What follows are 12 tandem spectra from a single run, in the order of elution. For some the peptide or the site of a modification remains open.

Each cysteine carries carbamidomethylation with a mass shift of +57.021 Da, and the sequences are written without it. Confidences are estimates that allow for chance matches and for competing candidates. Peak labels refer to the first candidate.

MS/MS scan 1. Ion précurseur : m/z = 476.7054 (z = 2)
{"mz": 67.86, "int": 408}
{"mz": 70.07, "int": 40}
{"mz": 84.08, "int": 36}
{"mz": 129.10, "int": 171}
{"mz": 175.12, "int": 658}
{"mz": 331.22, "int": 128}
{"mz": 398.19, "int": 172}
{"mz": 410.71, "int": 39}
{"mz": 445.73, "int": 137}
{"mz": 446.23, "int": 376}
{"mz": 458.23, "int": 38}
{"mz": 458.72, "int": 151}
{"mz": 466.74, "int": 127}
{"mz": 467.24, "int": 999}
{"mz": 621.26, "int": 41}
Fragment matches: nothing assigned
Candidate: unidentified

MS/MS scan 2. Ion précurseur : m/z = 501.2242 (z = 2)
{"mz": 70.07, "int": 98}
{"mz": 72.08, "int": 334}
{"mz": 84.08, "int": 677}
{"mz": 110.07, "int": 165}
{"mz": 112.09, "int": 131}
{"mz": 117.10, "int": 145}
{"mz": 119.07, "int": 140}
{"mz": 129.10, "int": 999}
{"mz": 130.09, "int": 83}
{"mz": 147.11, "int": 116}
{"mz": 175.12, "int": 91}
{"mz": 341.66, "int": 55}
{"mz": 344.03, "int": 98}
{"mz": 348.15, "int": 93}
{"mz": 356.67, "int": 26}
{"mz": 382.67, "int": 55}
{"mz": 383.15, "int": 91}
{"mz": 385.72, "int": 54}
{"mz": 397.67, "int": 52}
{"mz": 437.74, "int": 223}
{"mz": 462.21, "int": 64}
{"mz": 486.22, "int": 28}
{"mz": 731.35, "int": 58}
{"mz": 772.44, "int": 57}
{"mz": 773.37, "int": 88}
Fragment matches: nothing assigned
Candidate: no peptide assigned

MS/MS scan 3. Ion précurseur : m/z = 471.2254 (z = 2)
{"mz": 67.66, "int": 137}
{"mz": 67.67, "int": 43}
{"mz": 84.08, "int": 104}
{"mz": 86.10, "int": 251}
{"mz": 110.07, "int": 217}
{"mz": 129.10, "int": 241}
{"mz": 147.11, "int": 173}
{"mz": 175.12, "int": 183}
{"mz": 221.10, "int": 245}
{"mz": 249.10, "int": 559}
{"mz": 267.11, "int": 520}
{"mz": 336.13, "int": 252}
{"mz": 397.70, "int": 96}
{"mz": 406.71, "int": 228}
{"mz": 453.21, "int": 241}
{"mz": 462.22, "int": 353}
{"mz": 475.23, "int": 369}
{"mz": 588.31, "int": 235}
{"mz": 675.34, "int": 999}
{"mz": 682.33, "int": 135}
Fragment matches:
675.34: y6
249.10: b2-H2O
267.11: b2
475.23: y4
462.22: p-H2O^2+
336.13: b3-H2O
86.10: immonium L/I
588.31: y5
406.71: y7^2+
110.07: immonium H
175.12: y1
397.70: y7-H2O^2+
Candidate: EHSLGQDR - 45%; EHSIGQDR - 45%

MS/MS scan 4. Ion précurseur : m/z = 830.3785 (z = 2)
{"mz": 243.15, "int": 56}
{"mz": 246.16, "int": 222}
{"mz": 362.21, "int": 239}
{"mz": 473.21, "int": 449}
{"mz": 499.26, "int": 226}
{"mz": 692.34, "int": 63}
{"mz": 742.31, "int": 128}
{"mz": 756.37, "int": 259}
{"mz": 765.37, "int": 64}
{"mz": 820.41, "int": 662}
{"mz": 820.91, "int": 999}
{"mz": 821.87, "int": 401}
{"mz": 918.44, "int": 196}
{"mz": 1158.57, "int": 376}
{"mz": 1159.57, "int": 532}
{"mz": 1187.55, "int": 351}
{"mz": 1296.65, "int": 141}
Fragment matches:
473.21: b4
821.87: p-NH3^2+
1187.55: y11
246.16: y2
918.44: y8
742.31: b7
Candidate: NSRDPGDNQAMVEAR - 60%

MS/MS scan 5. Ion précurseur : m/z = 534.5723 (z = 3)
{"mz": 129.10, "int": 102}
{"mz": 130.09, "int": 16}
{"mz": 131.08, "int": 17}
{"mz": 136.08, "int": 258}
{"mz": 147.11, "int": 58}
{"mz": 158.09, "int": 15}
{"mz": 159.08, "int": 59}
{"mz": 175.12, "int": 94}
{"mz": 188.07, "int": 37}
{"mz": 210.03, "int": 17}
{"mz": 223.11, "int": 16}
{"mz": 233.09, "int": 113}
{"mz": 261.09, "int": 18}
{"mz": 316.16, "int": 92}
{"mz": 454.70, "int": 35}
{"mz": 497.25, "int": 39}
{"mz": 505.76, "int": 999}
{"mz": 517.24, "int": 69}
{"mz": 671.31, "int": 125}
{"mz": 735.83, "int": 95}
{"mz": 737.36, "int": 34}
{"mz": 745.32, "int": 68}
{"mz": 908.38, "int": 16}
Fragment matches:
505.76: y9^2+
671.31: y12^2+
233.09: a2
735.83: y13^2+
175.12: y1
497.25: y9-NH3^2+
261.09: b2
158.09: y1-NH3
Candidate: MEDTDPPREMPGAR - 85%
PTMs: none
Molecular formula: C64H104N20O24S2
Backbone bonds with an ion: 4 of 13
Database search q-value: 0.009

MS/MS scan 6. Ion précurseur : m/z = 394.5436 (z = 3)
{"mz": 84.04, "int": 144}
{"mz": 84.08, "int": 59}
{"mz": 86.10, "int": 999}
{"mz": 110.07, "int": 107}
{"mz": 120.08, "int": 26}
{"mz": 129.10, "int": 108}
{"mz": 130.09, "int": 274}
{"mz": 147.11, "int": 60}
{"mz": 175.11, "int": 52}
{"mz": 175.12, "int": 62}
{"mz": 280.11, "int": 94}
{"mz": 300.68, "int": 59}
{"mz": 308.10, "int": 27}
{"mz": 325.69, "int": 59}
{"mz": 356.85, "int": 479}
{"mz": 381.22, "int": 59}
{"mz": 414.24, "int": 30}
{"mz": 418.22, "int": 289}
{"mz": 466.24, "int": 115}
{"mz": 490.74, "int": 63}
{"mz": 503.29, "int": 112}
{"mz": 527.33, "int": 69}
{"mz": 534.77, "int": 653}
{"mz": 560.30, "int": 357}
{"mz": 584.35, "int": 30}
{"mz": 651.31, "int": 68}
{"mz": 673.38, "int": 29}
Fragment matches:
86.10: immonium L/I
534.77: y8^2+
356.85: y8^3+
418.22: y3
84.04: immonium E-H2O
466.24: y7^2+
110.07: immonium H
175.12: y1
Candidate: IHRLEDWGR - 45%; LHSQREQQR - 5%

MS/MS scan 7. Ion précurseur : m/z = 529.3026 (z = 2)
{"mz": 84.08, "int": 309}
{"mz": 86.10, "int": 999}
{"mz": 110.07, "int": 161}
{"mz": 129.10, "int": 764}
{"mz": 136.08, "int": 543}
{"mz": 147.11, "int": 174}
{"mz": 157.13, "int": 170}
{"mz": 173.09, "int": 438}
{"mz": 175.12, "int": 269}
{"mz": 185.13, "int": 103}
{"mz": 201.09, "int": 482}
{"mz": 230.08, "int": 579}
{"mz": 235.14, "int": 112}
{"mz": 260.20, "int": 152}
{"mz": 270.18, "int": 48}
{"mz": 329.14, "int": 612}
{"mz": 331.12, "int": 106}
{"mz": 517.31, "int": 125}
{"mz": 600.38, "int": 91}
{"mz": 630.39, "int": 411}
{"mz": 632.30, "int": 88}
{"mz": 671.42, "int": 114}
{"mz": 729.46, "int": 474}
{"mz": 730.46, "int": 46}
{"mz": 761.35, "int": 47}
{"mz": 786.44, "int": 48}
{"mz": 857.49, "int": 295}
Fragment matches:
86.10: immonium L/I
329.14: b3
230.08: b2
729.46: y7
173.09: int(AT)
630.39: y6
175.12: y1
517.31: y5
Candidate: NDVVIVAATR - 90%
PTMs: none
Molecular formula: C45H80N14O15
Backbone bonds with an ion: 5 of 9
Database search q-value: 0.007

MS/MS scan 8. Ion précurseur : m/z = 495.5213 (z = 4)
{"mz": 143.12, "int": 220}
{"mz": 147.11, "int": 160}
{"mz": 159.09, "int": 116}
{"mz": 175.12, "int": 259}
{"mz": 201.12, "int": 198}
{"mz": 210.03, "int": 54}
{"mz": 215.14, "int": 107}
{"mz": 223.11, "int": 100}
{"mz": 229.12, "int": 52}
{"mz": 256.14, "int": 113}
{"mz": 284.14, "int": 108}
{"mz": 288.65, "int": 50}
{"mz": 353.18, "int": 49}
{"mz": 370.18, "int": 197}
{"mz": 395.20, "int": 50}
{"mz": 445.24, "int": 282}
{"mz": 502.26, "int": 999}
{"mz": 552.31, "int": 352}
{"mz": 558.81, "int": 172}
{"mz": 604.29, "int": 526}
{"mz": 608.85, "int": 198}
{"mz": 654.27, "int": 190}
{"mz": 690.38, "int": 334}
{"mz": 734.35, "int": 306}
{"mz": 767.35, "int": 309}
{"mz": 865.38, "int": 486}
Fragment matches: nothing assigned
Candidate: unidentified

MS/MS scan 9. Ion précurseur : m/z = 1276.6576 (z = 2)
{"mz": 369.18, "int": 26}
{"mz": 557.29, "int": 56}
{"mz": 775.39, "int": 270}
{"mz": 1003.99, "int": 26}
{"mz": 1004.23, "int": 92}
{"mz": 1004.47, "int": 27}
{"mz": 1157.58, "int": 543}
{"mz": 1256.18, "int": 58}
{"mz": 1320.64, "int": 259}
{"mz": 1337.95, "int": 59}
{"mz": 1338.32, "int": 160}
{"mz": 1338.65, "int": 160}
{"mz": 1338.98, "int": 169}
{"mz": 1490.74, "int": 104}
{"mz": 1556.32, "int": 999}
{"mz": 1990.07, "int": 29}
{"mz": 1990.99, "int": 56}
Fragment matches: nothing assigned
Candidate: not identified

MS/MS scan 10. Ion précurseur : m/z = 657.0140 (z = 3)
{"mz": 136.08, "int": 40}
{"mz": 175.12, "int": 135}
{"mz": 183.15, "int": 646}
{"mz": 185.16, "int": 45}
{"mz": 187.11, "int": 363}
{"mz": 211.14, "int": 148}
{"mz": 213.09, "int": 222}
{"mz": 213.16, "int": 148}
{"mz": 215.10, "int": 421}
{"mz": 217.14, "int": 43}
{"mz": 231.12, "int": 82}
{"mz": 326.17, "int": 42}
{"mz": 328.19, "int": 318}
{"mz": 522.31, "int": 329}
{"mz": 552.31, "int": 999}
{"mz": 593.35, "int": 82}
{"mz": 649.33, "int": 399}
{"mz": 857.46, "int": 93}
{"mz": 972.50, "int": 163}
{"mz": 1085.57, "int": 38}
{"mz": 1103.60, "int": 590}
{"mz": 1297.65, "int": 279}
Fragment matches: nothing assigned
Candidate: none found

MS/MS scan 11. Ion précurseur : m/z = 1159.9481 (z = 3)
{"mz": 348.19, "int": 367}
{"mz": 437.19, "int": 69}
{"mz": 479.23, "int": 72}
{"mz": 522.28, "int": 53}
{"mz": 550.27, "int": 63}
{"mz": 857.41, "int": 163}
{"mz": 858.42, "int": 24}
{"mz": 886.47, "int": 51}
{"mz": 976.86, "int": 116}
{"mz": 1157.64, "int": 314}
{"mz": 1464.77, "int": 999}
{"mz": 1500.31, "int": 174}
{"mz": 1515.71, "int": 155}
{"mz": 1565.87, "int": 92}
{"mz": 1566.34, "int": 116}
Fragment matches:
1464.77: y15
348.19: b3
1157.64: y12
1500.31: y30^2+
479.23: b4
550.27: b5
522.28: y11-NH3^2+
Candidate: AYIMAPGSSVDVLLRPDDIVHAPGSALMANIVGK - 60%

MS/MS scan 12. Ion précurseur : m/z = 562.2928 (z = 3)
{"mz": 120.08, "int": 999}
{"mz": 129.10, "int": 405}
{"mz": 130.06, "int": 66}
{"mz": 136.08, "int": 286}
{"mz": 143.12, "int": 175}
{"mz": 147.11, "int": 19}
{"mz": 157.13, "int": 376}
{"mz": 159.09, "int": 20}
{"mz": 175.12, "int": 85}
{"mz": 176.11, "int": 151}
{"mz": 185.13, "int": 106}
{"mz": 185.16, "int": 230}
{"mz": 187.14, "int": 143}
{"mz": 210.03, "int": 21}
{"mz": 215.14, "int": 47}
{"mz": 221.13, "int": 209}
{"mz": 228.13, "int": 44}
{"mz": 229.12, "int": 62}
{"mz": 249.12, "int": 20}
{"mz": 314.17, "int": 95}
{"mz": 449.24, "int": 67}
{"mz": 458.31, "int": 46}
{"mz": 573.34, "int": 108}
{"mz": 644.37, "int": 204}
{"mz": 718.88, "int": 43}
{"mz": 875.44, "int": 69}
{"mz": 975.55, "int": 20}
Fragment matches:
644.37: y6
573.34: y5
314.17: y6-NH3^2+
175.12: y1
229.12: b2
458.31: y4
Candidate: VEDIQEVDIADLLGR - 80%

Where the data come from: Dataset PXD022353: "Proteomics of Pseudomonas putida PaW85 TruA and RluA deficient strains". Organism of origin: Pseudomonas putida KT2440. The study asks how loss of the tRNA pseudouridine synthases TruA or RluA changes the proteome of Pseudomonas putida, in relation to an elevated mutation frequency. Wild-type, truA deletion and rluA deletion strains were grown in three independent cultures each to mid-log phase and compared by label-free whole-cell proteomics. Recorded for this sample: strain: PaW85 (KT2440 isogenic); material: whole cells; genotype: truA deletion; medium: M9 glucose + casamino acids; time: mid-log phase. Enzyme used for proteolysis: trypsin. Instrument | LTQ Orbitrap XL.